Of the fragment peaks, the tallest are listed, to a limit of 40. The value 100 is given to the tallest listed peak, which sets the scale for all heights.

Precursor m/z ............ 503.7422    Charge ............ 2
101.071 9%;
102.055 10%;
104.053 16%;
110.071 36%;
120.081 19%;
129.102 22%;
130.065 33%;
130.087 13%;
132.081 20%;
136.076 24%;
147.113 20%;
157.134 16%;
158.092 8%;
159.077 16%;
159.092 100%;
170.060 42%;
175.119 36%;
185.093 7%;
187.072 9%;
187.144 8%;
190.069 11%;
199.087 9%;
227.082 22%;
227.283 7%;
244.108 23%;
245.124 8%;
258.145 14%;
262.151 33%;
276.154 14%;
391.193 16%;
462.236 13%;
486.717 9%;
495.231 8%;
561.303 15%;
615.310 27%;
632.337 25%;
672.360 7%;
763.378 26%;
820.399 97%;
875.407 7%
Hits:
1. WGMQIESR	99%
Chemical formula: C43H67N13O13S
Calculated mass: 1005.4702 Da
Precursor mass error: -0.4 ppm
Bond coverage: 6 of 7
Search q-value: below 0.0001
Residues whose order the peaks leave open: Q4-I5
Matched peaks: immonium Q (101.071); immonium E (102.055); immonium M (104.053); y1-17 (158.092); immonium W (159.092); y1 (175.119); b2 (244.108); y2-17 (245.124); y2 (262.151); y3 (391.193); precursor-17^2 (495.231); y5-17 (615.310); y5 (632.337); y6 (763.378); y7 (820.399)

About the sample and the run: Protein cleavage by trypsin. Fragmentation | HCD.